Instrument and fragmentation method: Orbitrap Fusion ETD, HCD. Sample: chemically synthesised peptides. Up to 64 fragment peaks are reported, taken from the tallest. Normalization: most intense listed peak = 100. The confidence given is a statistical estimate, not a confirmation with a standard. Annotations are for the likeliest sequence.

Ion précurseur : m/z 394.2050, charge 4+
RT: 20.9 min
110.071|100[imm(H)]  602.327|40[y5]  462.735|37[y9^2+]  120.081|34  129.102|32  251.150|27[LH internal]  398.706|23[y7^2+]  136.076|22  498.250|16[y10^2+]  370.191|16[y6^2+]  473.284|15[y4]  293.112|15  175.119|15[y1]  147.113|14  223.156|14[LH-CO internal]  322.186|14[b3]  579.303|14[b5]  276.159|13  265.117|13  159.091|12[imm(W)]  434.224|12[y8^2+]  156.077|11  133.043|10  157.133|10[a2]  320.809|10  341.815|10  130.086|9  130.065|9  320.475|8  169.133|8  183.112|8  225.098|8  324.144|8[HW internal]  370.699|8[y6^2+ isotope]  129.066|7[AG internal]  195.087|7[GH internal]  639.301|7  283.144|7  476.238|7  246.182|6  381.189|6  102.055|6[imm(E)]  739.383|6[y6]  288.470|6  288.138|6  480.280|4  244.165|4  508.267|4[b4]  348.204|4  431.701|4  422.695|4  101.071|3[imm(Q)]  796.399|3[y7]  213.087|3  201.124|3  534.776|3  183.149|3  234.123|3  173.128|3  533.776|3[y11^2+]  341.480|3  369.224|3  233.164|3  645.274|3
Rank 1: ALHWAAGAGHEQAVR
Probability: 99%
Alternatives: n/a
Cleavages seen: 10 of 14 | Observed mass: 1572.791 Da | Order taken from the database: A1-H3, Q12-V14